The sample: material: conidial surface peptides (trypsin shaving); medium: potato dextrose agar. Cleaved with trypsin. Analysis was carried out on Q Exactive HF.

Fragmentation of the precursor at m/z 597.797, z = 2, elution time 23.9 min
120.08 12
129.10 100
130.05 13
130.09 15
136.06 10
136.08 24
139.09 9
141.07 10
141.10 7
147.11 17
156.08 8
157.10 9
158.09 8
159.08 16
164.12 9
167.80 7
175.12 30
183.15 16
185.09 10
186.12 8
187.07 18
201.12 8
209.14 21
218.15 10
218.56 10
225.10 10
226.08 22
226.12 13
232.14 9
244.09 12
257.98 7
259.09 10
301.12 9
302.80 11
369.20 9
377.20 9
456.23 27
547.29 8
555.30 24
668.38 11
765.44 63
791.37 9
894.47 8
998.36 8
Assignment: GENEPIVSHGR
Conf.: 0.99
Close rivals: none
Chemical formula: C49H79N17O18
Monoisotopic mass: 1193.5789 Da
Bond coverage: 9 of 10
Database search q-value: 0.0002
Peak annotations:
120.08 12 ?
129.10 100 ?
130.05 13 ?
130.09 15 ?
136.06 10 ?
136.08 24 ?
139.09 9 ?
141.07 10 ?
141.10 7 ?
147.11 17 ?
156.08 8 ?
157.10 9 ?
158.09 8 y1-17
159.08 16 a2
164.12 9 ?
167.80 7 ?
175.12 30 y1
183.15 16 ?
185.09 10 ?
186.12 8 ?
187.07 18 b2
201.12 8 ?
209.14 21 ?
218.15 10 ?
218.56 10 ?
225.10 10 ?
226.08 22 ?
226.12 13 ?
232.14 9 y2
244.09 12 ?
257.98 7 ?
259.09 10 ?
301.12 9 b3
302.80 11 ?
369.20 9 y3
377.20 9 ?
456.23 27 y4
547.29 8 ?
555.30 24 y5
668.38 11 y6
765.44 63 y7
791.37 9 ?
894.47 8 y8
998.36 8 ?